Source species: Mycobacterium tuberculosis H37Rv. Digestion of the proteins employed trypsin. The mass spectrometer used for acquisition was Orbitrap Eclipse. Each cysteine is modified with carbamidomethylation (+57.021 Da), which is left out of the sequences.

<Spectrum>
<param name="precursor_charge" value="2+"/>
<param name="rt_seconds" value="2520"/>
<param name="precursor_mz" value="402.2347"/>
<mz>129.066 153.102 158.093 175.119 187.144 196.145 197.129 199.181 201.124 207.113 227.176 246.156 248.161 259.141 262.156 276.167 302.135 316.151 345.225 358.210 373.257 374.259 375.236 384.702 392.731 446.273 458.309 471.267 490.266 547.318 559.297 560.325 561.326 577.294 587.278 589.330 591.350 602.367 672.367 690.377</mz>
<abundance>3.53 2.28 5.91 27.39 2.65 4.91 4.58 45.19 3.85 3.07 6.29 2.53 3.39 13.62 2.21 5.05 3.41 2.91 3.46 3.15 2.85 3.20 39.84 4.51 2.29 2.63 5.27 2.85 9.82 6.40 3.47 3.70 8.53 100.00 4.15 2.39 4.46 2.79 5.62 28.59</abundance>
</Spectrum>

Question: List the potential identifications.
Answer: LLSDVTR
Confidence: 99%

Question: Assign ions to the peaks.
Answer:
m/z 158.093: y1-NH3
m/z 175.119: y1
m/z 199.181: a2
m/z 201.124: int LS
m/z 227.176: b2
m/z 259.141: y2-NH3
m/z 276.167: y2
m/z 302.135: int SDV
m/z 316.151: int LSD
m/z 358.210: y3-NH3
m/z 375.236: y3
m/z 490.266: y4
m/z 577.294: y5
m/z 672.367: y6-H2O
m/z 690.377: y6

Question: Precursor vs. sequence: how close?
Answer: Error in ppm: 0.0 (calculated m/z 402.2347).